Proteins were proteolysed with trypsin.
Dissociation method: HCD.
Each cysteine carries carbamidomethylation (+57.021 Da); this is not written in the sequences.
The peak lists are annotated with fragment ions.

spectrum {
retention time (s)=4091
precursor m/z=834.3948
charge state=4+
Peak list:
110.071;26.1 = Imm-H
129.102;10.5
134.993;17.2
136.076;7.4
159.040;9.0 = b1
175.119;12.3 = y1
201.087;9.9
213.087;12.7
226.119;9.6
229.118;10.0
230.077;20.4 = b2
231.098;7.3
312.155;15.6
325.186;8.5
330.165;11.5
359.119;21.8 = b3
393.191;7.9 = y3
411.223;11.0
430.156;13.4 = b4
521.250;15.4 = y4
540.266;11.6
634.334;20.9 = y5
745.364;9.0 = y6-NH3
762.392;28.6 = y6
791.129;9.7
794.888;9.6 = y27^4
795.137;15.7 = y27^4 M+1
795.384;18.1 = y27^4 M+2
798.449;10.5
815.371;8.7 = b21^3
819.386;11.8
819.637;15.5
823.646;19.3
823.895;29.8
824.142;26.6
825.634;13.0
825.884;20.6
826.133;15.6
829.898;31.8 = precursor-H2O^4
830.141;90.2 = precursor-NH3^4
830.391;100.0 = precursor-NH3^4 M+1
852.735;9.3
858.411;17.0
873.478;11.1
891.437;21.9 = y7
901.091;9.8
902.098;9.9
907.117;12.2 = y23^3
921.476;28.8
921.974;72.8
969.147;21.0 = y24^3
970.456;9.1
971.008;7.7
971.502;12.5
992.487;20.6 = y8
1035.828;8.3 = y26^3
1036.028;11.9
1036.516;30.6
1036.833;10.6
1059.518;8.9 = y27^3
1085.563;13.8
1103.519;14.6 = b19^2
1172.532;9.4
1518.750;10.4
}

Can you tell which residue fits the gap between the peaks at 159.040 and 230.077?
The gap comes to 71.037. The residue that fits is alanine (A), residue mass 71.037.

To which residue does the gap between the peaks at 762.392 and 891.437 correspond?
The gap equals 129.045 and corresponds to glutamate (E), which has a residue mass of 129.043.

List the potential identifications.
[Carbamyl]-DAEAWFTSRTEELNREVAGHTEQLQMSR (0.99)